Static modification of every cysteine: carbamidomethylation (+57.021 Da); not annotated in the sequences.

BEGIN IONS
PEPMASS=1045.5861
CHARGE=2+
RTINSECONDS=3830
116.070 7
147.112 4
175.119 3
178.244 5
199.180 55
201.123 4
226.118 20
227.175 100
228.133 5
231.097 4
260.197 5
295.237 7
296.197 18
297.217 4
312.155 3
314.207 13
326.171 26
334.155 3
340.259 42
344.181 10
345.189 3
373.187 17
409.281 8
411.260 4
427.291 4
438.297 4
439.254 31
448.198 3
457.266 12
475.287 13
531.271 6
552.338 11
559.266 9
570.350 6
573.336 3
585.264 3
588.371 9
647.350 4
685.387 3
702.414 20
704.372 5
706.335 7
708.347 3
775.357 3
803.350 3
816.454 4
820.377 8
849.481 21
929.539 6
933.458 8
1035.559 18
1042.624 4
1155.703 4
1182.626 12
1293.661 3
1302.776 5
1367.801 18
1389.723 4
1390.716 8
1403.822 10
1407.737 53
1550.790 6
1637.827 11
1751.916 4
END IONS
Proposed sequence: LILLSE(me)PQFWFNLNTLK
Confidence in the match: 0.90
Calculated monoisotopic mass: 2089.1612 Da | Share of listed intensity explained: 75% | Measured neutral mass: 2089.158 Da
Peak assignments: 147.112 (y1), 199.180 (a2), 201.123 (internal-LS), 226.118 (internal-PQ), 227.175 (b2), 228.133 (internal-NL), 231.097 (internal-SE(me)), 260.197 (y2), 296.197 (internal-LLS-H2O), 314.207 (internal-LLS), 326.171 (internal-LSE(me)-H2O), 334.155 (internal-FW), 340.259 (b3), 344.181 (internal-LSE(me)), 373.187 (internal-PQF), 427.291 (internal-ILLS), 448.198 (internal-WFN), 457.266 (internal-LLSE(me)), 475.287 (y4), 559.266 (internal-PQFW), 588.371 (y5), 685.387 (y6-NH3), 702.414 (y6), 704.372 (y11(2+)), 706.335 (internal-PQFWF), 820.377 (internal-PQFWFN), 849.481 (y7), 1035.559 (y8), 1182.626 (y9), 1293.661 (y10-NH3), 1389.723 (y11-H2O), 1390.716 (y11-NH3), 1407.737 (y11), 1550.790 (y12), 1637.827 (y13)

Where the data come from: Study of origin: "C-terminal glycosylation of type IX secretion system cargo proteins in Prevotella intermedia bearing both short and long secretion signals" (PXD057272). Species: Prevotella intermedia ATCC 25611 = DSM 20706. Sample details: strain: ATCC 25611; medium: brain-heart infusion and tryptic soy broth with hemin, vitamin K and cysteine; time: 24 h growth. Enzymatic digestion was performed using trypsin. The instrument in this experiment was Orbitrap Fusion Lumos.